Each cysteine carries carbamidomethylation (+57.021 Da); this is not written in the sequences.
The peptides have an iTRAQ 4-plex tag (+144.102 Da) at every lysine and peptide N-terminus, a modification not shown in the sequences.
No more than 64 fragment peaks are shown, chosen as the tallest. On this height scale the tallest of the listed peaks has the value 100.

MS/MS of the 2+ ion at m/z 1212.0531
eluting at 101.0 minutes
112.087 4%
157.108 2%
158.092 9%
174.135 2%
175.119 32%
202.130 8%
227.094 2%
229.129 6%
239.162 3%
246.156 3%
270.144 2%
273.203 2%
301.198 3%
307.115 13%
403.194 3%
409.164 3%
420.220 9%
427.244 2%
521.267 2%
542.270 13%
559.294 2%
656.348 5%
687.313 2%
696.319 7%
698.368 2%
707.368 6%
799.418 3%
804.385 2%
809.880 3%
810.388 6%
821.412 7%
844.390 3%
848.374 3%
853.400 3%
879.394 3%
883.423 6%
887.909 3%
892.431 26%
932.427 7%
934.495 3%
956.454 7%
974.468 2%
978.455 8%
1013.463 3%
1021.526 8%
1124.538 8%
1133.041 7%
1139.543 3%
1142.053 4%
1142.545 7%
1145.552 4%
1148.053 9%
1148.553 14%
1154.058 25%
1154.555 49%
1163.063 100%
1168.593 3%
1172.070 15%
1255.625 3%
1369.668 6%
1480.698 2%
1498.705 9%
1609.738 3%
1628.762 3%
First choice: GVS(ph)GDREENSFSLNSSISSAR
Chance of being right: 99%
Alternatives: none
Chemical formula: C92[13C]3H156N30[15N]O41P
Theoretical neutral mass: 2422.0884 Da
Intensity explained: 60%
Cleavages seen: 15 of 20
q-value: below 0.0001
Observed mass: 2422.092 Da
Assigned peaks:
112.087: imm. R-NH3
157.108: y1-H2O
158.092: y1-NH3
174.135: a1
175.119: y1
202.130: b1
229.129: y2-NH3
246.156: y2
273.203: a2
301.198: b2
403.194: y4-NH3
420.220: y4
427.244: b4-H3PO4
542.270: b5-H3PO4
696.319: b12-H3PO4++
698.368: b6-H3PO4
707.368: y7
804.385: y8-NH3
809.880: b14-H3PO4++
821.412: y8
853.400: b15-H3PO4++
883.423: y16-H2O++
892.431: y16++
934.495: y9
956.454: b8-H3PO4
978.455: y18++
1021.526: y10
1163.063: parent-H3PO4++
1168.593: y11
1255.625: y12
1369.668: y13
1480.698: y14-H2O
1498.705: y14
1609.738: y15-H2O

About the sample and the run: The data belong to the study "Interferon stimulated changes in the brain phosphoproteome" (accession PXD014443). Sample source (organism): Mus musculus. Sample conditions: material: primary astrocytes; extract: singly phosphorylated peptides; fraction: 2. Enzyme used for proteolysis: trypsin. Data acquired on Q Exactive.